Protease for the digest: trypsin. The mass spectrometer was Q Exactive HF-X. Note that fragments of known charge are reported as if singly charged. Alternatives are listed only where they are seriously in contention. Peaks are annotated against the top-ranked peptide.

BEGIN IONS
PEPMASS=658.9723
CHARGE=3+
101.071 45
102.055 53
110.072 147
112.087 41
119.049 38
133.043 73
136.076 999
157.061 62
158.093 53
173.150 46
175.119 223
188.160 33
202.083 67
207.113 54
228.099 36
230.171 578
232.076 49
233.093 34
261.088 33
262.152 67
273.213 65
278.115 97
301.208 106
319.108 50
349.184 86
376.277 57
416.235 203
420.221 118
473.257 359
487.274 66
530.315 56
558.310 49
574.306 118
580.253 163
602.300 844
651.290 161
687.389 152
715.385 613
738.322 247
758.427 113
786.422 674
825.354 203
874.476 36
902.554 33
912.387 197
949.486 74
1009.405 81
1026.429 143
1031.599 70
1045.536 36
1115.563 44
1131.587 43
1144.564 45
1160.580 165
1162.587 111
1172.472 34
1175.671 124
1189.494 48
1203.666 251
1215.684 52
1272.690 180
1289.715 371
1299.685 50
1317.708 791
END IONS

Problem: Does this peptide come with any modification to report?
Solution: Yes: a TMT 6/10/11-plex tag on the N-terminus and carbamidomethylation on C13.

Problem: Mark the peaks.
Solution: {"y(1)": 175.119, "y(2)": 262.152, "y(3)": 349.184, "y(4)": 420.221, "y(5)": 580.253, "y(6)": 651.290, "y(7)": 738.322, "y(8)": 825.354, "y(9)": 912.387, "y(10)": 1026.429, "y(11)": 1189.494, "b(1)": 301.208, "b(3)": 473.257, "b(4)": 602.300, "b(5)": 715.385, "b(6)": 786.422, "b(7)": 949.486, "y(1)-NH3": 158.093, "y(10)-NH3": 1009.405, "y(11)-NH3": 1172.472, "a(1)": 273.213, "a(4)": 574.306, "a(5)": 687.389, "a(6)": 758.427, "NS internal": 202.083, "AC(+57.02) internal": 232.076, "YN internal": 278.115, "SAC(+57.02) internal": 319.108, "immonium E": 102.055, "immonium R-NH3": 112.087, "immonium C(cam)": 133.043, "immonium Y": 136.076, "intact tag": 230.171}

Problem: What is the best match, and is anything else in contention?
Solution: (+229.16)-AGDELAYNSSSAC(+57.02)ASSR
Est. probability: 99%

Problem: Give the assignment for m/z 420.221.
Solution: That's y(4) at m/z 420.221, in other words the last 4 residues (ASSR), charge 1+.

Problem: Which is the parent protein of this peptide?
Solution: CDK2-associated and cullin domain-containing protein 1 (CACUL1, Q86Y37), residues 350 to 366.